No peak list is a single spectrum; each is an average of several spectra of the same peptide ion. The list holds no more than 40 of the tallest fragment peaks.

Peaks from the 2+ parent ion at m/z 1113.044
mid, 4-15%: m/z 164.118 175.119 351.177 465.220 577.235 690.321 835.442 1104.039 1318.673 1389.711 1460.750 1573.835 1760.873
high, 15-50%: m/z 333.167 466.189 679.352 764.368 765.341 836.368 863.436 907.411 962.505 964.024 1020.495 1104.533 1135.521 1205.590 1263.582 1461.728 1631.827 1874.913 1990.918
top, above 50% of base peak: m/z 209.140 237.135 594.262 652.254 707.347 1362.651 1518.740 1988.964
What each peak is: 175.119 (y1), 466.189 (y3), 652.254 (y5), 765.341 (y6), 836.368 (y7), 907.411 (y8), 1020.495 (y9), 1135.521 (y10), 1263.582 (y11), 1362.651 (y12), 1461.728 (y13), 1518.740 (y14), 1631.827 (y15), 1760.873 (y16), 1874.913 (y17), 1988.964 (y18), 237.135 (b2), 351.177 (b3), 465.220 (b4), 594.262 (b5), 707.347 (b6), 764.368 (b7), 863.436 (b8), 962.505 (b9), 1205.590 (b11), 1318.673 (b12), 1389.711 (b13), 1460.750 (b14), 1573.835 (b15), 333.167 (b3-H2O), 577.235 (b5-NH3), 690.321 (b6-NH3), 209.140 (a2), 679.352 (a6), 835.442 (a8), 1104.039 (precursor-H2O²⁺), 1104.533 (precursor-NH3²⁺)
Hits:
1. HVNNEIGVVQDIAAIGEMC(cam)R | 0.99
Modified residues: carbamidomethylation on C19
Calculated mass: 2224.0729 Da
Explained intensity: 96%
Source protein: Cysteine desulfurase IscS (iscS, P0A6B7)

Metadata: Derived from Escherichia coli. Dissociation method: HCD.